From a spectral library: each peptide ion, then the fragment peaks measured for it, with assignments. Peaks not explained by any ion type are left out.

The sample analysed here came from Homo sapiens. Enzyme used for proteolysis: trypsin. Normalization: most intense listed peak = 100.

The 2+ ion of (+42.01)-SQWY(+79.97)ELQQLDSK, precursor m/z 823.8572
444.190 38% "b3";
558.175 64% "internal-QWY(+79.97)";
590.320 57% "y5";
687.217 93% "b4";
750.327 100% "y11-18^2+";
759.339 58% "y11^2+";
813.443 46% "y7-18";
816.261 47% "b5";
929.344 44% "b6";
960.509 39% "y8"
How sure: 99%

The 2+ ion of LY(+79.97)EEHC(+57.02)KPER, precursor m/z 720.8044
401.210 91% "y3";
529.313 29% "y4";
664.262 27% "y9^2+";
672.312 72% "y5-17";
689.338 75% "y5";
711.799 54% "p-18^2+";
826.393 100% "y6";
955.438 73% "y7";
1040.395 54% "b7"
How sure: 99%

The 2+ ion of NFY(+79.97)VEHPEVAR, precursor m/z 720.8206
262.116 5% "b2";
468.747 10% "y8^2+";
488.123 6% "b3-17";
505.147 30% "b3";
571.321 100% "y5";
590.262 39% "y9^2+";
604.224 24% "b4";
663.800 31% "y10^2+";
671.832 5% "p-98^2+";
708.382 45% "y6";
712.307 44% "p-17^2+";
733.260 13% "b5";
819.397 4% "y7-18";
837.423 51% "y7";
842.327 5% "a6";
870.323 35% "b6";
936.493 39% "y8";
1179.515 12% "y9"
How sure: 99%